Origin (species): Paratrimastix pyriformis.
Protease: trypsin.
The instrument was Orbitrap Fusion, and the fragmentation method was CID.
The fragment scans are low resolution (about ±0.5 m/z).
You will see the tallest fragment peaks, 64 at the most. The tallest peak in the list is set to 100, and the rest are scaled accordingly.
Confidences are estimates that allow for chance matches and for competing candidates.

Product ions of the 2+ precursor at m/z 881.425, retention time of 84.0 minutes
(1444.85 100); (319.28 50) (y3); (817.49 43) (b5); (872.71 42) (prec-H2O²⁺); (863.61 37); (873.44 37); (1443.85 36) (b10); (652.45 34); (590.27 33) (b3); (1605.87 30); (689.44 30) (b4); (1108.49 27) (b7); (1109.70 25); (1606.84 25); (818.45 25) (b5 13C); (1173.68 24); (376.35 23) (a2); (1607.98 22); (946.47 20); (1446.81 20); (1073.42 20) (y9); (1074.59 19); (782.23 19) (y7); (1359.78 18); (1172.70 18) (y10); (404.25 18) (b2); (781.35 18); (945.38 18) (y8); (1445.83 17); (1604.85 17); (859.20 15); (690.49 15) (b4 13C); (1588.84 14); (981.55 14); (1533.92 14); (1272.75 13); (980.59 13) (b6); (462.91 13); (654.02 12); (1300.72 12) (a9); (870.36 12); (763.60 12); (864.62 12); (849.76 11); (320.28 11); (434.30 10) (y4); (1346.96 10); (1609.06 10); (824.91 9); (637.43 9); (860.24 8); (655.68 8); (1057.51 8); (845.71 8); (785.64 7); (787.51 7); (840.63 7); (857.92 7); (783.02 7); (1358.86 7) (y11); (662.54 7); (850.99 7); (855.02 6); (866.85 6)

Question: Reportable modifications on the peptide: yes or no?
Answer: Yes - a TMT 6/10/11-plex tag on the N-terminus.

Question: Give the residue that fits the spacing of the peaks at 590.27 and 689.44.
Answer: Measured gap 99.17 versus residue mass 99.07: a match to valine (V).

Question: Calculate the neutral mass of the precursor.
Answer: It comes to 1760.835 Da, via (m/z − 1.00728) × 2.

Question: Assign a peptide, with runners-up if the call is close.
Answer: [TMT6plex]-SSWVQYQYGDGSR
Conf.: confident

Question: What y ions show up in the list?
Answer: y3, y4, y7, y8, y9, y10 and y11.

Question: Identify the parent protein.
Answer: Coagulation factor 5/8 type protein (PAPYR_6079, A0ABQ8UG62), residues 578 to 590.